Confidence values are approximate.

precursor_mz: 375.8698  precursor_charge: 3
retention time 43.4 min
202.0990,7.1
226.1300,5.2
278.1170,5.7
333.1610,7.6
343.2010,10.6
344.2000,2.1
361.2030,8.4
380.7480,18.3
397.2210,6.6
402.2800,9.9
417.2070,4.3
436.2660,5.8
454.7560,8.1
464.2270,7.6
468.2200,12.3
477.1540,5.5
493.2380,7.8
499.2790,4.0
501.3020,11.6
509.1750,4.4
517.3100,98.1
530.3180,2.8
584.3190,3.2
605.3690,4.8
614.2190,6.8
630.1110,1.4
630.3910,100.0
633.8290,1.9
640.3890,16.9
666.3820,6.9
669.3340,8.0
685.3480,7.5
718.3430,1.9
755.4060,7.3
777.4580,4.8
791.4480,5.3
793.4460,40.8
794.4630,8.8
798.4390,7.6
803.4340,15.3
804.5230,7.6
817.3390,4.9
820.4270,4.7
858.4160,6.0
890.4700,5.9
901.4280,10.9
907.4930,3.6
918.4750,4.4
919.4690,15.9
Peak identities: 402.2800 = y3, 517.3100 = y4, 630.3910 = y5, 793.4460 = y6, 907.4930 = y7, 333.1610 = b3, 890.4700 = y7-17
Best match: FANYIDKVR (99%)
PTMs: none | Elemental formula: C52H80N14O14 | Calculated mass: 1124.5978 Da | Precursor mass error: -9.1 ppm | Share of listed intensity explained: 47% | Backbone bonds with an ion: 5 of 8 | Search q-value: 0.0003 | Species: Homo sapiens

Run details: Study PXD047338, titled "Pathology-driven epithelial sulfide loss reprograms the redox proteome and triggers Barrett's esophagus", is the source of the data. Species sampled: Homo sapiens. Sample details: material: esophageal biopsy. Digestion: trypsin. Measurements were performed with timsTOF Pro 2 as the instrument.